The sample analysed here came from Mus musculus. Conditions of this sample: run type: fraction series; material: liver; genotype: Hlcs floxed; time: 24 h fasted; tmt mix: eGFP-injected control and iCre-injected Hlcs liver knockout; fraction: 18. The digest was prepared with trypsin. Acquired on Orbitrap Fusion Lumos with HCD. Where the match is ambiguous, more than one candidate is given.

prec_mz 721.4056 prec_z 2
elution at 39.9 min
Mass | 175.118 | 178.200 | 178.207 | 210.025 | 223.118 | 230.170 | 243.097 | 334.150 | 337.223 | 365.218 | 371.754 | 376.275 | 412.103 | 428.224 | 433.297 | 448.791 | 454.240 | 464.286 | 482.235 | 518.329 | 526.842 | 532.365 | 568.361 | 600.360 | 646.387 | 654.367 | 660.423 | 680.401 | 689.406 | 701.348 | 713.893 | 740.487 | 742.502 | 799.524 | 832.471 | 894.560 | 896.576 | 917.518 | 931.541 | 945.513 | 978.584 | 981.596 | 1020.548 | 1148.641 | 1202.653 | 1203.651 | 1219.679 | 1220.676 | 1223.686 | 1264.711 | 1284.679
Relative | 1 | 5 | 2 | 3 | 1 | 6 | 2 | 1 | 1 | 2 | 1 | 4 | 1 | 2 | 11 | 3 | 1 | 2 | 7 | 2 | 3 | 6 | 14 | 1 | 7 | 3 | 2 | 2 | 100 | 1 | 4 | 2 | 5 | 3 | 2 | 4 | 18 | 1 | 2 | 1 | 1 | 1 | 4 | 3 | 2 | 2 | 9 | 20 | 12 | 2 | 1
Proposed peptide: (ac)-AEM(ox)RPGPLVGK(tmt) 99%
Precursor error: +0.3 ppm; Intensity explained: 63%; Bonds covered: 8 of 10; Protein match: Alpha-tocopherol transfer protein (Ttpa, Q8BWP5); Residues the ladder does not order: A1-E2, P7-L8
Annotation: 230.17 whole tag, 243.10 b2, 371.75 y5^2+, 376.28 y1, 433.30 y2, 448.79 y7^2+, 482.24 b4-CH4SO, 518.33 y8-NH3^2+, 526.84 y8^2+, 532.37 y3, 568.36 y9-CH4SO^2+, 600.36 y9^2+, 689.41 prec-CH4SO^2+, 742.50 y5, 799.52 y6, 896.58 y7, 945.51 b9-CH4SO